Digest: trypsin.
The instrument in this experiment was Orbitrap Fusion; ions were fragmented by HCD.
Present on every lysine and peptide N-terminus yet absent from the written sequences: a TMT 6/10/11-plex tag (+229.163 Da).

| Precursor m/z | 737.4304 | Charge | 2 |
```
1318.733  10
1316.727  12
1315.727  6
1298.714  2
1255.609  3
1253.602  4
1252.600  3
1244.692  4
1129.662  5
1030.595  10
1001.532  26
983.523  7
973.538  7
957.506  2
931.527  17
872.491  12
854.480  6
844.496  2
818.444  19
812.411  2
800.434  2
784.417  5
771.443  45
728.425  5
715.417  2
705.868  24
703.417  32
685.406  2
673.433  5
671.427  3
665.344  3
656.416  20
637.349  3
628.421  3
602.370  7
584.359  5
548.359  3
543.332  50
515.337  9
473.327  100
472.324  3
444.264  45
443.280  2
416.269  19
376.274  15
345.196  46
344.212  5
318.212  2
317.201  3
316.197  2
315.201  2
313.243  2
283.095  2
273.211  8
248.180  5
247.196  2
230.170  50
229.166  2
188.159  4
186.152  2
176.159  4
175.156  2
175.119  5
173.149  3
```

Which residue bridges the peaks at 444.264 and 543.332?
The spacing comes out at 99.068. That corresponds to valine (V), residue mass 99.068.

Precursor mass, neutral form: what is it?
The value is 1472.846 Da, the product of (m/z − 1.00728) and 2.

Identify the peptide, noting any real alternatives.
DVVIDTEPK
Confidence in the match: secure

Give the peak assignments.
cleaved tag (230.170) | a1 (317.201) | b1 (345.196) | y1 (376.274) | a2 (416.269) | b2 (444.264) | y2 (473.327) | a3 (515.337) | b3 (543.332) | y3-H2O (584.359) | y3 (602.370) | a4 (628.421) | b4 (656.416) | y4-H2O (685.406) | y4 (703.417) | parent-H2O 2+ (728.425) | b5 (771.443) | y5-H2O (800.434) | y5 (818.444) | a6 (844.496) | b6-H2O (854.480) | b6 (872.491) | y6 (931.527) | a7 (973.538) | b7-H2O (983.523) | b7 (1001.532) | y7 (1030.595) | y8 (1129.662)

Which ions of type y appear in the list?
y1, y2, y3, y4, y5, y6, y7 and y8.

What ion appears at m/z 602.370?
You are looking at y3 at m/z 602.370, which corresponds to the last 3 residues (EPK), charge 1+.